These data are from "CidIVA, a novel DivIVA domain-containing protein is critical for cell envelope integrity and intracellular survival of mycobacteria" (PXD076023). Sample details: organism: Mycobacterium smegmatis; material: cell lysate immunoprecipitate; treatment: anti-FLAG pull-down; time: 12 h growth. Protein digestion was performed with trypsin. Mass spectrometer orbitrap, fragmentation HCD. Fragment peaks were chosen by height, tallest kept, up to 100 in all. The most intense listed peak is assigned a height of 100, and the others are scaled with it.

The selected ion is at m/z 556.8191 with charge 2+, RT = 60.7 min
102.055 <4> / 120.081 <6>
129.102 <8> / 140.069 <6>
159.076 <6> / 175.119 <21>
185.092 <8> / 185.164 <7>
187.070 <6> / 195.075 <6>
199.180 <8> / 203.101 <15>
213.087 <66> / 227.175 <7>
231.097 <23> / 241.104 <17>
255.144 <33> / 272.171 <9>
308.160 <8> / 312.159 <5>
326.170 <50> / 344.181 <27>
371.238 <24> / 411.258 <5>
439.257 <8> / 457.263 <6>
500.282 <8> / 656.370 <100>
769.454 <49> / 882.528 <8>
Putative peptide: ETLLVGQ(+0.98)VPR (prob. 98%)
Modified residues: deamidation on Q7
Theoretical neutral mass: 1111.6237 Da
Mass error: -0.1 ppm
Matched intensity: 85%
Backbone bonds with an ion: 7 of 9
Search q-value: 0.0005
Precursor neutral mass: 1111.624 Da
Residues whose order the peaks leave open: E1-T2, V5-G6
Assigned peaks:
656.370 → y6
213.087 → b2-H2O
326.170 → b3-H2O
769.454 → y7
255.144 → y2-NH3
344.181 → b3
371.238 → y3
231.097 → b2
175.119 → y1
203.101 → a2
272.171 → y2
199.180 → internal-LL-CO
439.257 → b4-H2O
500.282 → y4
227.175 → internal-LL
187.070 → internal-GQ(+0.98)
159.076 → internal-GQ(+0.98)-CO
457.263 → b4
102.055 → a1